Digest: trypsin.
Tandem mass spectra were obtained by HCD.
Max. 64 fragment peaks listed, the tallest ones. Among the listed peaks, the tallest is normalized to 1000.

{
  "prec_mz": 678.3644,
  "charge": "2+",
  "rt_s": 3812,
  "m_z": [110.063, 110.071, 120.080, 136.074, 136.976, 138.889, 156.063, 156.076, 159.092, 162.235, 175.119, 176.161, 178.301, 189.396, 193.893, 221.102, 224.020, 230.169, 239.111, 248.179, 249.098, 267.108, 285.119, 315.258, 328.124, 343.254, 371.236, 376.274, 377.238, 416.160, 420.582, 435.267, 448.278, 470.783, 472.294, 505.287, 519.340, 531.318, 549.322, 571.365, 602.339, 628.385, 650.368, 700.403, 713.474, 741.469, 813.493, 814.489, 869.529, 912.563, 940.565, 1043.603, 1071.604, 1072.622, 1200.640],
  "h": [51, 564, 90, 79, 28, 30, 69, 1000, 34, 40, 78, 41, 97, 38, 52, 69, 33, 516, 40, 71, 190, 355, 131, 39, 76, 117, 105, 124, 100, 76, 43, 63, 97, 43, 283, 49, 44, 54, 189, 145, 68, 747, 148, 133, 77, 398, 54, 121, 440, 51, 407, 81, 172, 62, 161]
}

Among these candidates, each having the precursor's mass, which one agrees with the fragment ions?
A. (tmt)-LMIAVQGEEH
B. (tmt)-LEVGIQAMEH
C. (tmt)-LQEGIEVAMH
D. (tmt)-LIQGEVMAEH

Best fit: B
Per candidate, the matched b and y ions number 5 for A, 12 for B, 3 for C and 6 for D.

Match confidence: very high
Interpreted peaks:
156.076,y1
285.119,y2
416.160,y3
343.254,b1
472.294,b2
571.365,b3
628.385,b4
741.469,b5
869.529,b6
940.565,b7
1071.604,b8
1200.640,b9
267.108,y2-H2O
315.258,a1
713.474,a5
912.563,a7
1043.603,a8
110.071,imm H
230.169,intact tag